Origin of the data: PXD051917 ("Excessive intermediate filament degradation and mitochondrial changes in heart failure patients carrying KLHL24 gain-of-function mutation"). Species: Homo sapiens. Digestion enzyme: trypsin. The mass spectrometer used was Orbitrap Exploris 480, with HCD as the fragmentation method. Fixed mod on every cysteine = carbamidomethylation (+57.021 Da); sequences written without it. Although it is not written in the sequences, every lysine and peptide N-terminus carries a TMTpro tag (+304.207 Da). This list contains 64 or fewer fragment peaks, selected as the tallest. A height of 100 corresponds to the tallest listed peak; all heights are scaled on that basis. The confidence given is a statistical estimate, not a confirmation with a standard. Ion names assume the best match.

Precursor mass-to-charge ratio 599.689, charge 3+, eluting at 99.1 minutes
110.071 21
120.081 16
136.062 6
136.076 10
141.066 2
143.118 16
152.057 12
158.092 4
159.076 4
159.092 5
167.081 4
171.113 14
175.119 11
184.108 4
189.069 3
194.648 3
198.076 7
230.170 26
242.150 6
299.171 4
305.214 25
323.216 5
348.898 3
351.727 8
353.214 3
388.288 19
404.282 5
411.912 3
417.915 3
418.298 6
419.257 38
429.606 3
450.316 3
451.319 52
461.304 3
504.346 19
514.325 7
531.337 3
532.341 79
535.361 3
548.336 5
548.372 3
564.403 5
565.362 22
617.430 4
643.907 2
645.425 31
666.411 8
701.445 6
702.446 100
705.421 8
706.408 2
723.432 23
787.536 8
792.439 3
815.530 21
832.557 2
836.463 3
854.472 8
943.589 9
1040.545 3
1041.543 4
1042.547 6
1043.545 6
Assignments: 451.319 [y1 +K]; 565.362 [y2 +N]; 666.411 [y3 +T]; 723.432 [y4 +G]; 854.472 [y5 +M]; 419.257 [b1 +N]; 532.341 [b2 +I]; 645.425 [b3 +I]; 702.446 [b4 +G]; 815.530 [b5 +L]; 943.589 [b6 +Q]; 548.336 [y2-17]; 705.421 [y4-18]; 706.408 [y4-17]; 353.214 [y4-18^2+]; 836.463 [y5-18]; 504.346 [a2]; 617.430 [a3]; 787.536 [a5]; 141.066 [internal-GT-18]; 143.118 [internal-IG-28]; 159.076 [internal-GT]; 171.113 [internal-IG]; 189.069 [internal-MG]; 242.150 [internal-LQ]; 299.171 [internal-GLQ]; 305.214 [cleaved tag]
Match: NIIGLQMGTNK - very strong, 99%
Modifications: only the fixed ones
Explained intensity: 68%
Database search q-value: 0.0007
Protein match: Calponin-1 (CNN1, P51911)
Residues: 162-172
Residues whose order the peaks leave open: none